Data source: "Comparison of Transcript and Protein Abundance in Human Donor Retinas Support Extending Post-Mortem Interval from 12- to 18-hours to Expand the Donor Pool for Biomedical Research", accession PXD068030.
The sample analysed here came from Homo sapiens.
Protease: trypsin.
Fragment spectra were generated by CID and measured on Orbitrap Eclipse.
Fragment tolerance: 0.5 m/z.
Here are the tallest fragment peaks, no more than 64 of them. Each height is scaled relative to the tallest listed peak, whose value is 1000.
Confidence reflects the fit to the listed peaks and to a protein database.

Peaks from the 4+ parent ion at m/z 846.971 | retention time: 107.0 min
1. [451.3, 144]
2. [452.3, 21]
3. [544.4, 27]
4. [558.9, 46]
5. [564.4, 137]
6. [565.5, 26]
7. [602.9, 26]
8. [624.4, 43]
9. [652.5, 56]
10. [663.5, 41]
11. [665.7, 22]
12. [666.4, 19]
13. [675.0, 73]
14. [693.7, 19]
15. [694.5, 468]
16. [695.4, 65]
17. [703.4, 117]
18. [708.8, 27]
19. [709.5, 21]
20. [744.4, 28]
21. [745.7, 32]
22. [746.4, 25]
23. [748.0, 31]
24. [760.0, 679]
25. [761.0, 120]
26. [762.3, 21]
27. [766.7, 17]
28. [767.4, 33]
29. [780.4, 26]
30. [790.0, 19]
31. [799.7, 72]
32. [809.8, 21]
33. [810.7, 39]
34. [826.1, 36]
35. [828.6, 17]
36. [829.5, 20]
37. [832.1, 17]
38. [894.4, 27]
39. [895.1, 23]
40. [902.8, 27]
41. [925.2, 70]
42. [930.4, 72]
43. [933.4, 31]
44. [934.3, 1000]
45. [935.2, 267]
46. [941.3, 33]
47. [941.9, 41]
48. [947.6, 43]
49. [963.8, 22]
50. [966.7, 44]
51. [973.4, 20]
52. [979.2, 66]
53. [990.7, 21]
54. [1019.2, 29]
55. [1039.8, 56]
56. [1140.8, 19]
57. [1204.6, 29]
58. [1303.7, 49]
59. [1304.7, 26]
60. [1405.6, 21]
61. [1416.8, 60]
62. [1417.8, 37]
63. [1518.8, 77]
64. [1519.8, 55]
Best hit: [+304.2071]-TFITSDFMTGIPATPGNEIPVEVVLK[+304.2071]
Assignment confidence: 99%
Next best: none close
Chemical formula: C143[13C]14H252N30[15N]4O45S
Residues whose order the peaks leave open: T1-F2, S5-T9, P12-V23
Fragment ions:
1. [451.3, 144] y1
2. [452.3, 21] y1 isotope
3. [544.4, 27] none
4. [558.9, 46] none
5. [564.4, 137] y2
6. [565.5, 26] y2 isotope
7. [602.9, 26] none
8. [624.4, 43] none
9. [652.5, 56] none
10. [663.5, 41] y3
11. [665.7, 22] none
12. [666.4, 19] b3
13. [675.0, 73] none
14. [693.7, 19] none
15. [694.5, 468] b10-H2O^2
16. [695.4, 65] none
17. [703.4, 117] b10^2
18. [708.8, 27] none
19. [709.5, 21] none
20. [744.4, 28] none
21. [745.7, 32] none
22. [746.4, 25] none
23. [748.0, 31] none
24. [760.0, 679] b11^2
25. [761.0, 120] none
26. [762.3, 21] none
27. [766.7, 17] none
28. [767.4, 33] b4
29. [780.4, 26] none
30. [790.0, 19] none
31. [799.7, 72] none
32. [809.8, 21] none
33. [810.7, 39] none
34. [826.1, 36] none
35. [828.6, 17] none
36. [829.5, 20] none
37. [832.1, 17] none
38. [894.4, 27] none
39. [895.1, 23] none
40. [902.8, 27] none
41. [925.2, 70] none
42. [930.4, 72] none
43. [933.4, 31] none
44. [934.3, 1000] y15^2
45. [935.2, 267] none
46. [941.3, 33] none
47. [941.9, 41] none
48. [947.6, 43] none
49. [963.8, 22] none
50. [966.7, 44] none
51. [973.4, 20] none
52. [979.2, 66] none
53. [990.7, 21] none
54. [1019.2, 29] y17^2
55. [1039.8, 56] none
56. [1140.8, 19] none
57. [1204.6, 29] none
58. [1303.7, 49] none
59. [1304.7, 26] none
60. [1405.6, 21] b10
61. [1416.8, 60] y24^2
62. [1417.8, 37] none
63. [1518.8, 77] b11
64. [1519.8, 55] b11 isotope